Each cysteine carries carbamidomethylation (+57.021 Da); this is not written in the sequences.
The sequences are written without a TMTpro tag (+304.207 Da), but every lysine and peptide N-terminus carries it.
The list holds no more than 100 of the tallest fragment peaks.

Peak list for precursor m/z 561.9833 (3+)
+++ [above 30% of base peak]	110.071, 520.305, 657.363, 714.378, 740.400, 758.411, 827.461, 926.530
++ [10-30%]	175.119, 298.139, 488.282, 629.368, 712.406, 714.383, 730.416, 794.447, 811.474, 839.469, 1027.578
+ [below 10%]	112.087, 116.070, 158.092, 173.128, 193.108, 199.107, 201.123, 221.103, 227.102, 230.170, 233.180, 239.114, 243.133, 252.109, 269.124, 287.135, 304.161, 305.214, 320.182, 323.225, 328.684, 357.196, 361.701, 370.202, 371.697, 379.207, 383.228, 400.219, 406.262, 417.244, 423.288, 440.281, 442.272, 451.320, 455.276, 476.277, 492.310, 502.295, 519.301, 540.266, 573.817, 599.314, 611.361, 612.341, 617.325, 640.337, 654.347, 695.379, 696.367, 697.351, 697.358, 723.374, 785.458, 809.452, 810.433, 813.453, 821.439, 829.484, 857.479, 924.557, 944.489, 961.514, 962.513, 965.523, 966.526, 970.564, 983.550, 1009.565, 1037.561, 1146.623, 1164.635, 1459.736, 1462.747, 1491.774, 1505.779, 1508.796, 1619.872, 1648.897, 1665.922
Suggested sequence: TNHTVLPEALER
Assignment confidence: 99%
Alternatives: none close
Modified residues: only the fixed ones; Elemental formula: C67[13C]7H123N19[15N]2O23; Calculated monoisotopic mass: 1682.9276 Da; Mass error: +0.3 ppm; Intensity explained: 76%; Bond coverage: 11 of 11; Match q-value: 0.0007; Precursor neutral mass: 1682.928 Da; Peptide ends: one end was not made by the enzyme
Ion assignments: 110.071 imm. H, 112.087 imm. R-NH3, 158.092 y1-NH3, 173.128 int(TV-CO), 175.119 y1, 199.107 int(PE-CO), 201.123 int(TV), 221.103 int(HT-H2O), 227.102 int(PE), 239.114 int(HT), 243.133 int(LE), 252.109 int(NH), 287.135 y2-NH3, 298.139 int(PEA), 304.161 y2, 305.214 intact tag, 320.182 b3-H2O++, 400.219 y3-NH3, 406.262 b1, 417.244 y3, 488.282 y4, 492.310 a2, 502.295 b2-H2O, 520.305 b2, 540.266 int(PEALE), 573.817 y10-H2O++, 599.314 y5-H2O, 617.325 y5, 629.368 a3, 640.337 b3-NH3, 657.363 b3, 696.367 y6-H2O, 697.351 y6-NH3, 714.378 y6, 730.416 a4, 740.400 b4-H2O, 758.411 b4, 809.452 y7-H2O, 810.433 y7-NH3, 827.461 y7, 829.484 a5, 839.469 b5-H2O, 857.479 b5, 926.530 y8, 970.564 b6, 1009.565 y9-H2O, 1027.578 y9, 1146.623 y10-H2O, 1164.635 y10

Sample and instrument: The sample derives from Rattus norvegicus. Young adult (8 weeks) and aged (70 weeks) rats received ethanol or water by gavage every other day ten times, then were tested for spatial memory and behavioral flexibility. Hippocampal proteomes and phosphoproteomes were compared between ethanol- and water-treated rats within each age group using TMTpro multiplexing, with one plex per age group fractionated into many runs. The sample: material: hippocampus; time: aged (70 weeks old at start); tmt mix: ethanol gavage and water gavage rats; fraction: 18. The enzyme used for digestion was trypsin. Instrument: Q Exactive HF.